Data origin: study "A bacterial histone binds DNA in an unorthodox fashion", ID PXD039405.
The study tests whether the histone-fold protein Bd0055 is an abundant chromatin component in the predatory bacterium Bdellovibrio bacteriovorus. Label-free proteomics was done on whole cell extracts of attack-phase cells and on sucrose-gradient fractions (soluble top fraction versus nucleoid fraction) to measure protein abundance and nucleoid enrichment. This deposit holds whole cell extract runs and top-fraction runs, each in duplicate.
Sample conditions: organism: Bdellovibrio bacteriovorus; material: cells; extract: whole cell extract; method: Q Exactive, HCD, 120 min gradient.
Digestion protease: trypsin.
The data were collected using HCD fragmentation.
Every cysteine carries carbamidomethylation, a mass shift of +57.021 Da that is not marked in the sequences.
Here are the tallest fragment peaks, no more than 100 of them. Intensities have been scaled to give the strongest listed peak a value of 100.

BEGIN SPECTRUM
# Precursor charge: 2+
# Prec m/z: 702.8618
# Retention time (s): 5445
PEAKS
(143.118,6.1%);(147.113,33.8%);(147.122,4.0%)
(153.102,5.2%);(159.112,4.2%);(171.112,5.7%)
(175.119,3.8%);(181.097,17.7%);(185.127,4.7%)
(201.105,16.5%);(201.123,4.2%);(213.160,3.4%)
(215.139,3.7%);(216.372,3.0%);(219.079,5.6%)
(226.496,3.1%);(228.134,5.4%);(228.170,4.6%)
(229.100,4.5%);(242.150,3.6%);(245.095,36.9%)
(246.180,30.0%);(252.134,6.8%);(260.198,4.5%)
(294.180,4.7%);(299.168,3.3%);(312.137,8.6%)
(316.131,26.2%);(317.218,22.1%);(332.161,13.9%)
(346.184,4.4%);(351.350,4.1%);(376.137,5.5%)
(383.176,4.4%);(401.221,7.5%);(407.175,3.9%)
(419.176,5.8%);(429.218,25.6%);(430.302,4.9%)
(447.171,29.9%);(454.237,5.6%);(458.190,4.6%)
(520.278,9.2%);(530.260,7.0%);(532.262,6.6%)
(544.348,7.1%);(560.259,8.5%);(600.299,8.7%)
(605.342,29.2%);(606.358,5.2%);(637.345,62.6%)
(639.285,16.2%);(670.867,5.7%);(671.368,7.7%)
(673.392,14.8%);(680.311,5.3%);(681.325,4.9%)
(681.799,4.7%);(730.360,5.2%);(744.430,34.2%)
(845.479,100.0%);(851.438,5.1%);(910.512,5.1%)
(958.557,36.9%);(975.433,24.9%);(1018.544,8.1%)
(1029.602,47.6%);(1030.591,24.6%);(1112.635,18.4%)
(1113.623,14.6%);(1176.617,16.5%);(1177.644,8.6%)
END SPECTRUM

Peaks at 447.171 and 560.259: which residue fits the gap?
The observed gap, 113.088, agrees with the residue mass of leucine or isoleucine (L/I), 113.084.

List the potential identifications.
MPM(ox)AITAENLAVK, 98%

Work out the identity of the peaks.
internal AV-28 at 143.118, y1 at 147.113, internal AV at 171.112, internal AI at 185.127, a2 at 201.105, internal IT at 215.139, internal M(ox)A at 219.079, internal NL at 228.134, y2-18 at 228.170, b2 at 229.100, internal PM(ox) at 245.095, y2 at 246.180, b3-64 at 312.137, internal PM(ox)A at 316.131, y3 at 317.218, b3 at 376.137, b4-64 at 383.176, a4 at 419.176, internal PM(ox)AI at 429.218, y4 at 430.302, b4 at 447.171, a5 at 532.262, y5 at 544.348, b5 at 560.259, y12-64(2+) at 605.342, y12(2+) at 637.345, p-64(2+) at 670.867, p-64(2+) M+1 at 671.368, y6 at 673.392, y7 at 744.430, y8 at 845.479, y9 at 958.557, b9 at 975.433, y10 at 1029.602, y11-64 at 1112.635, y11 at 1176.617

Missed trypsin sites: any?
Count: 0.

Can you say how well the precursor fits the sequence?
The expected m/z is 702.8649, making the error -4.4 ppm.

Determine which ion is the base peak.
Assignment for m/z 845.479: y8, i.e. the last 8 residues (TAENLAVK), charge 1+.

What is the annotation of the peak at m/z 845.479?
mz=845.479; ion=y8; description=the last 8 residues (TAENLAVK), charge 1+